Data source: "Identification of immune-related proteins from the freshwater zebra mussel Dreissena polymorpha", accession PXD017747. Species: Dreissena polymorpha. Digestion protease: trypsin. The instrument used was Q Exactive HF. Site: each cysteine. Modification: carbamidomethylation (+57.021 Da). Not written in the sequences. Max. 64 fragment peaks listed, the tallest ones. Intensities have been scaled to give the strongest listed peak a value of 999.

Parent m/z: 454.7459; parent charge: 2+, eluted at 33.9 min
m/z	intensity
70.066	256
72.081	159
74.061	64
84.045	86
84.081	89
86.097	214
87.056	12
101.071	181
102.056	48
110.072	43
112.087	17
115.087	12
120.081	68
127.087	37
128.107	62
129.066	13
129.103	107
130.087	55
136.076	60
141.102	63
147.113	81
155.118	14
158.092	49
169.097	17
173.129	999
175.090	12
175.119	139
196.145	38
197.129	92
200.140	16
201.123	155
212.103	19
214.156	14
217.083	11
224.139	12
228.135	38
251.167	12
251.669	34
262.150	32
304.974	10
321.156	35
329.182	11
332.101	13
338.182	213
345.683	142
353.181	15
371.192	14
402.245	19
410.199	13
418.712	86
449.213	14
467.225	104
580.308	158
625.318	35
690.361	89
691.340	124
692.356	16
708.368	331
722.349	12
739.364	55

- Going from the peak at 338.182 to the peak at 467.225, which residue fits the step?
  Observed 129.043, residue mass 129.043, matched to glutamate (E).

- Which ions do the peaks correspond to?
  {"V immonium": 72.081, "a1": 74.061, "E-H2O immonium": 84.045, "L/I immonium": 86.097, "Q immonium": 101.071, "E immonium": 102.056, "R-NH3 immonium": 112.087, "Y immonium": 136.076, "y1-NH3": 158.092, "a2": 173.129, "y1": 175.119, "int(VQ-CO)": 200.140, "b2": 201.123, "int(VQ)": 228.135, "y2-NH3": 321.156, "b3": 329.182, "y2": 338.182, "y5-H2O++": 345.683, "int(QIE-H2O)": 353.181, "int(QIE)": 371.192, "y3-H2O": 449.213, "y3": 467.225, "y4": 580.308, "y5-H2O": 690.361, "y5-NH3": 691.340, "y5": 708.368}

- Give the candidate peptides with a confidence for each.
  - TVQIEYR (firm, 99%)

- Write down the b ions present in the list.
  b2 and b3.